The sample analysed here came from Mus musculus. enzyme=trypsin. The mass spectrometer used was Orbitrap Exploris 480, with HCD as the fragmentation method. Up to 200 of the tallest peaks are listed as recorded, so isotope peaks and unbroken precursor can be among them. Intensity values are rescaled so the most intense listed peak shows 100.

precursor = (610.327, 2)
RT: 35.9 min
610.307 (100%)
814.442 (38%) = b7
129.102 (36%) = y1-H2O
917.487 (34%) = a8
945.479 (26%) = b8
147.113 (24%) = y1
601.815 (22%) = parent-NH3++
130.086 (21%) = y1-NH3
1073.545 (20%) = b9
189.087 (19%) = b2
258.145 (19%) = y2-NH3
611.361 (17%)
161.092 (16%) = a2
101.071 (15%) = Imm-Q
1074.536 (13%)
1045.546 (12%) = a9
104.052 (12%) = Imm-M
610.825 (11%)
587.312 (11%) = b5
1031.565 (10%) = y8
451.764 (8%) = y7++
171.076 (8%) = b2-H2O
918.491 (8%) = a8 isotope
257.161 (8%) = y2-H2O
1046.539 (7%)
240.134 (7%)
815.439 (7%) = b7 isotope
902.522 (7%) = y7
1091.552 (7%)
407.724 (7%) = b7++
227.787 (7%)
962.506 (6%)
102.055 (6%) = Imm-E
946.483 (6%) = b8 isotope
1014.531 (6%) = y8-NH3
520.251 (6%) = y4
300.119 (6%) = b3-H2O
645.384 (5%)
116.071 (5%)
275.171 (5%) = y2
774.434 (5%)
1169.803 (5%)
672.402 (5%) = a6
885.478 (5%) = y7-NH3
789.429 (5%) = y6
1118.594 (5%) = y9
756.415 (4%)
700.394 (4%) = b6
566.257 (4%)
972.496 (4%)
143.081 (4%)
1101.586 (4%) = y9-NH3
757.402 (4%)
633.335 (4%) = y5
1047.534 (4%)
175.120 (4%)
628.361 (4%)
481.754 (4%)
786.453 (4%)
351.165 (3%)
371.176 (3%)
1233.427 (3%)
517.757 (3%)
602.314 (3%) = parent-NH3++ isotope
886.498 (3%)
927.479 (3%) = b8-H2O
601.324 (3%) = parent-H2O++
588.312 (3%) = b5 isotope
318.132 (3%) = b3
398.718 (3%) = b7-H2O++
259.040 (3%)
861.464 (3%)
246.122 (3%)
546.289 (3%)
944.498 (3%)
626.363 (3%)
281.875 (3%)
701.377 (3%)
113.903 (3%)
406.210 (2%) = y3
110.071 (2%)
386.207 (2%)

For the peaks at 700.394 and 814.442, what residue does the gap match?
The gap equals 114.048 and corresponds to asparagine (N), which has a residue mass of 114.043.

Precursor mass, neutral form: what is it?
1218.639 Da, the result of (m/z minus 1.00728) times 2.

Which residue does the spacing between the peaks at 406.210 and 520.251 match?
The observed gap, 114.041, agrees with the residue mass of asparagine (N), 114.043.

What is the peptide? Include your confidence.
  TSELRLNMQK 99%

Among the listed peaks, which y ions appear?
y1, y2, y3, y4, y5, y6, y7, y8 and y9.

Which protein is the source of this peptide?
Succinate dehydrogenase [ubiquinone] flavoprotein subunit, mitochondrial (Sdha, Q8K2B3), residues 508 to 517.

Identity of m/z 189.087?
That's b2 at m/z 189.087, in other words the first 2 residues (TS), charge 1+.

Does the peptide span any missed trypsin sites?
1 (after R5).